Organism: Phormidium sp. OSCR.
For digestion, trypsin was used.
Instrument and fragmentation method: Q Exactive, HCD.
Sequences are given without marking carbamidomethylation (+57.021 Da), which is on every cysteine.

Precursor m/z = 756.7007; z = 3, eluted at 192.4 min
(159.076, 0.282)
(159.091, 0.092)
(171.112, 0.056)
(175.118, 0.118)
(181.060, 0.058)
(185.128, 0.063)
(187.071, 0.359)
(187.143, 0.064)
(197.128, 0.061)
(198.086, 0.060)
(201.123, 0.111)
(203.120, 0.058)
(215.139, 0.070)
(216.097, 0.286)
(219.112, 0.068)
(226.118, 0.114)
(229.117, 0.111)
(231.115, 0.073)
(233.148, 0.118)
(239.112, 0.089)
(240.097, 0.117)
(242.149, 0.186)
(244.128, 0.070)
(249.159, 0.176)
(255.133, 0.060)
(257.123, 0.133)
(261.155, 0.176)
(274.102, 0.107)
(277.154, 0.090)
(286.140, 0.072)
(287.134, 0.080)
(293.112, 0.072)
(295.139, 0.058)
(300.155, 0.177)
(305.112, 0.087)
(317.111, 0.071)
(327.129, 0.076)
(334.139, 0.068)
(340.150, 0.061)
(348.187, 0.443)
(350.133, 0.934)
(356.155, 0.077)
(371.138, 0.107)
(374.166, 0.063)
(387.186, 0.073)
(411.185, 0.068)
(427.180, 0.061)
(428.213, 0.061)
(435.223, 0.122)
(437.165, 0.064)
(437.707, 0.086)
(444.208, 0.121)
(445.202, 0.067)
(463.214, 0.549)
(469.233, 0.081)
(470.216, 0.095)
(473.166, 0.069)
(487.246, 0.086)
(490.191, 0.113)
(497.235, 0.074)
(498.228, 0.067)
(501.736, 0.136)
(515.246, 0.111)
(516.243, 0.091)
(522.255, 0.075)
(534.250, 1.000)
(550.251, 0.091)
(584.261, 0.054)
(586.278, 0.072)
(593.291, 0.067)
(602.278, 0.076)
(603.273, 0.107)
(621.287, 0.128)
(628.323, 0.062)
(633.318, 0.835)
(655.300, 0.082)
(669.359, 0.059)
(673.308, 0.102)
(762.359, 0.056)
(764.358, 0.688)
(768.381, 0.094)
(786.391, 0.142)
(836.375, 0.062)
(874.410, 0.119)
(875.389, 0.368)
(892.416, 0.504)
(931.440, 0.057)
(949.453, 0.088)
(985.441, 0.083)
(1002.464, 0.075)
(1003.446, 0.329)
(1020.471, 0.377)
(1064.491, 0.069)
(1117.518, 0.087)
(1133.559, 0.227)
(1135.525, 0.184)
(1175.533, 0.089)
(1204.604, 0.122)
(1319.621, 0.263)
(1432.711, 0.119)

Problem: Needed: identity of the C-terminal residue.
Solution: Lysine (K).

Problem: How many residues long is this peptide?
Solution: It has 21 residues.

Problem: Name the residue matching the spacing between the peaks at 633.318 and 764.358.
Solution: The spacing of 131.040 matches methionine (M), whose residue mass is 131.040.

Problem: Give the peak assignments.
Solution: 261.155 y2 +NK | 348.187 y3 +S | 534.250 y5 +AD | 633.318 y6 +V | 764.358 y7 +M | 892.416 y8 +Q | 1020.471 y9 +Q | 1133.559 y10 +L | 1204.604 y11 +A | 1319.621 y12 +D | 1432.711 y13 +L | 187.071 b2 +GE | 350.133 b3 +Y | 463.214 b4 +L | 550.251 b5 +S | 621.287 b6 +A | 836.375 b8 +SQ | 949.453 b9 +L | 1064.491 b10 +D | 1135.525 b11 +A | 244.128 y2-NH3 | 516.243 y5-H2O | 374.166 y7-NH3(2+) | 874.410 y8-H2O | 875.389 y8-NH3 | 437.707 y8-H2O(2+) | 1002.464 y9-H2O | 1003.446 y9-NH3 | 501.736 y9-H2O(2+) | 445.202 b4-H2O | 603.273 b6-H2O | 931.440 b9-H2O | 1117.518 b11-H2O | 159.076 a2 | 435.223 a4 | 522.255 a5 | 593.291 a6 | 171.112 internal VA | 185.128 internal AL | 198.086 internal SQ-H2O | 201.123 internal LS | 203.120 internal MV-CO | 216.097 internal SQ | 229.117 internal LD | 231.115 internal MV | 242.149 internal QL | 249.159 internal YL-CO | 257.123 internal QQ | 274.102 internal ADS | 277.154 internal YL | 286.140 internal VAD | 287.134 internal ASQ | 293.112 internal EY | 300.155 internal LDA | 317.111 internal DSN | 428.213 internal QLDA | 444.208 internal SQLD

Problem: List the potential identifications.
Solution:
  GEYLSASQLDALQQMVADSNK | almost certain

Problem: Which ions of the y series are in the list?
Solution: y2, y3, y5, y6, y7, y8, y9, y10, y11, y12 and y13.

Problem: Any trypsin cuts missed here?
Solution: No.